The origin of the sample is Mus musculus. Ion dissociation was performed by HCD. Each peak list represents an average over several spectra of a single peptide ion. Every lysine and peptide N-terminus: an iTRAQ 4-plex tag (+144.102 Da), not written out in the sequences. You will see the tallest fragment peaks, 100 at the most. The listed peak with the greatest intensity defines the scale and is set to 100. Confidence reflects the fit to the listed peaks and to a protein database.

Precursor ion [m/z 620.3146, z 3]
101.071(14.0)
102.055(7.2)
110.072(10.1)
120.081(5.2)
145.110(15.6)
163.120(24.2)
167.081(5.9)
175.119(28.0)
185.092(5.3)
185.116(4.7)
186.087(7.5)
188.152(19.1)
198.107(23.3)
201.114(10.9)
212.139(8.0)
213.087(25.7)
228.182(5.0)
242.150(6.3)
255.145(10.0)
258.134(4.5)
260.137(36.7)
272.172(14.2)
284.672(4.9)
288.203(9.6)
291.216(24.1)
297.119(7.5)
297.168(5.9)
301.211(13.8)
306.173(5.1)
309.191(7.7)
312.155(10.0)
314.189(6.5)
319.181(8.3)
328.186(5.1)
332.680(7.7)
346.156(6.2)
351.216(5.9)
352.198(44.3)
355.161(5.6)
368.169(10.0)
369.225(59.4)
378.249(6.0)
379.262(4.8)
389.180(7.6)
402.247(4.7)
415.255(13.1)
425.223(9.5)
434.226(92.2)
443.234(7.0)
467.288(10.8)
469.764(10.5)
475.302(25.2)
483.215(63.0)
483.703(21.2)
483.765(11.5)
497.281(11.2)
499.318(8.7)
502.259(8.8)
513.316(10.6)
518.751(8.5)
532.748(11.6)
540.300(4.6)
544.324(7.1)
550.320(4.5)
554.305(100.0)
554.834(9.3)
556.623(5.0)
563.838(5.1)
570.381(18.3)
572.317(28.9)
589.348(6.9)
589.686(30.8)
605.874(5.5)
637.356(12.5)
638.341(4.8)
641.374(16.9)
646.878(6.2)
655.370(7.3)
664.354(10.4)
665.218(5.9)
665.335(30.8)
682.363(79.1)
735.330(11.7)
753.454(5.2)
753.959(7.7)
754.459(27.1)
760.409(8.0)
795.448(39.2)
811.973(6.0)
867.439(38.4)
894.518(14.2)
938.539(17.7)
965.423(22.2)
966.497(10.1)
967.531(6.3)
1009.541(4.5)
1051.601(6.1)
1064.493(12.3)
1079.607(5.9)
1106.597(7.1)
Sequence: RPS(+79.97)TSPDVLQGQPPR [60%]; alternatively RPST(+79.97)SPDVLQGQPPR [20%]; alternatively RPSTS(+79.97)PDVLQGQPPR [20%]
Source protein: Ubiquitin-conjugating enzyme E2 J1 (Ube2j1, Q9JJZ4)
Location: 264-278
Protein's organism: Mus musculus
What each peak is, assuming the first: y5 at 554.305 | b7-H3PO4^2 at 434.226 | y6 at 682.363 | b7^2 at 483.215 | y3 at 369.225 | y3-NH3 at 352.198 | y7 at 795.448 | b7-H3PO4 at 867.439 | y6-NH3 at 665.335 | y1 at 175.119 | int. PD at 213.087 | b7 at 965.423 | intact tag at 145.110 | y2 at 272.172 | y8 at 894.518 | Imm-Q at 101.071 | b1 at 301.211 | b8 at 1064.493 | b5-H2O at 735.330 | b8^2 at 532.748 | b8-H3PO4^2 at 483.765 | y4 at 497.281 | b3-H3PO4 at 467.288 | y2-NH3 at 255.145 | int. PDV at 312.155 | b5-H2O^2 at 368.169 | int. QG at 186.087 | b5-H3PO4 at 655.370 | y10 at 1106.597 | int. LQ at 242.150 | b9-H3PO4 at 1079.607 | int. SP-H2O at 167.081 | y3-H2O at 351.216 | int. PS(+79.97)TSPD at 665.218 | int. SP at 185.092 | b5-H3PO4^2 at 328.186 | b4-H3PO4^2 at 284.672 | y3^2 at 185.116 | b9-H3PO4^2 at 540.300 | y9 at 1009.541